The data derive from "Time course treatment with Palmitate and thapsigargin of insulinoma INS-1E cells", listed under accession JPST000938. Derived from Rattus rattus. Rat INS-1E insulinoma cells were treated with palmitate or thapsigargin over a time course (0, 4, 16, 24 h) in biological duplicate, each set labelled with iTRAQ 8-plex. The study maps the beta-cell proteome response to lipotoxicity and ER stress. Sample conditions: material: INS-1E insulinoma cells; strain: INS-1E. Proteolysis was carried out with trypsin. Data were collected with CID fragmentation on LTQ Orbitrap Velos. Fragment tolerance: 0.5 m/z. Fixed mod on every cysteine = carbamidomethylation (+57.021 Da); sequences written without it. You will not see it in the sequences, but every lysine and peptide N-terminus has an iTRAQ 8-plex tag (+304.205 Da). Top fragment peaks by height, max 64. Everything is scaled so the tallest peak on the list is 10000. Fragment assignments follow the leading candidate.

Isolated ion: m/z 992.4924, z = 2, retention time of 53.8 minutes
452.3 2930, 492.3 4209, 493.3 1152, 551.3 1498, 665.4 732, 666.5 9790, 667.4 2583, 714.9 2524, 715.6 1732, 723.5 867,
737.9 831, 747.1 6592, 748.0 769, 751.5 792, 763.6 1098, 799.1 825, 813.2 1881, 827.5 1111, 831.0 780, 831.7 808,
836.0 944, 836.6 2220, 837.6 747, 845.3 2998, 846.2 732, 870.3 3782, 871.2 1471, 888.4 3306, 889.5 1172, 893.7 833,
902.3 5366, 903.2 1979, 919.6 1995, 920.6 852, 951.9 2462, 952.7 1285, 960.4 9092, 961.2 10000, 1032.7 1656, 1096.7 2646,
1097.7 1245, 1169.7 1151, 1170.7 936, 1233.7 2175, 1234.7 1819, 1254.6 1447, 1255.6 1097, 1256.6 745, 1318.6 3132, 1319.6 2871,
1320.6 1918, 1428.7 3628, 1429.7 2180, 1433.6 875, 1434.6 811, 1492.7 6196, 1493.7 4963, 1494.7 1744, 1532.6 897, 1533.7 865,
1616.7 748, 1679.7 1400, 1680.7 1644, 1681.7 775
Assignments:
492.3  y4
751.5  y7
888.4  y8
1318.6  y12
1433.6  y13
1532.6  y14
452.3  b1
551.3  b2
666.5  b3
723.5  b4
836.6  b5
1096.7  b7
1233.7  b8
1492.7  b11
747.1  b11²⁺
902.3  b14²⁺
493.3  y4 13C
667.4  b3 13C
837.6  b5 13C
889.5  y8 13C
1097.7  b7 13C
1234.7  b8 13C
1319.6  y12 13C
1434.6  y13 13C
1493.7  b11 13C
1533.7  y14 13C
Interpretation: FVDGLM[Oxidation]IHSGDPVNY, secure
Modified residues: oxidation on M6 | Formula: C82[13C]7H134N21[15N]O27S | Error: -0.6 ppm | Explained intensity: 50% | Bond coverage: 9 of 14 | Measured neutral mass: 1982.970 Da | Peptide ends: one end was not made by the enzyme